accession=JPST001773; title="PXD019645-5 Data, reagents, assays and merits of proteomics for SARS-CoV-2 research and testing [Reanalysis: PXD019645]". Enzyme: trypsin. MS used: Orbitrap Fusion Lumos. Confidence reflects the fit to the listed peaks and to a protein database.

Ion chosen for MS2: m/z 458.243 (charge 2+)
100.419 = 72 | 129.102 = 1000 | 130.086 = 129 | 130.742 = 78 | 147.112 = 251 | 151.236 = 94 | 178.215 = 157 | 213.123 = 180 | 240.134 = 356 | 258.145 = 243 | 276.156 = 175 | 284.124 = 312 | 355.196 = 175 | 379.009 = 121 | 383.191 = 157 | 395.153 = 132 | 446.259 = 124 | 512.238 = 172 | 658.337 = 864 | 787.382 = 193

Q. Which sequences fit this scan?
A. KEPDAVEK 0.99

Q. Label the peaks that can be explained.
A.
mz,ion
147.112,y(1)
276.156,y(2)
446.259,y(4)
658.337,y(6)
787.382,y(7)
258.145,b(2)
355.196,b(3)
129.102,y(1)-H2O
130.086,y(1)-NH3
240.134,b(2)-H2O
284.124,internal-PDA
383.191,internal-PDAV

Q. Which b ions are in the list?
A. b2 and b3.

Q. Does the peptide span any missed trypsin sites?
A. 1 skipped, after K1.

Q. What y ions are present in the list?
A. y1, y2, y4, y6 and y7.

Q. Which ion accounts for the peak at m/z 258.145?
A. The identity of the m/z 258.145 peak is b(2): the first 2 residues (KE), charge 1+.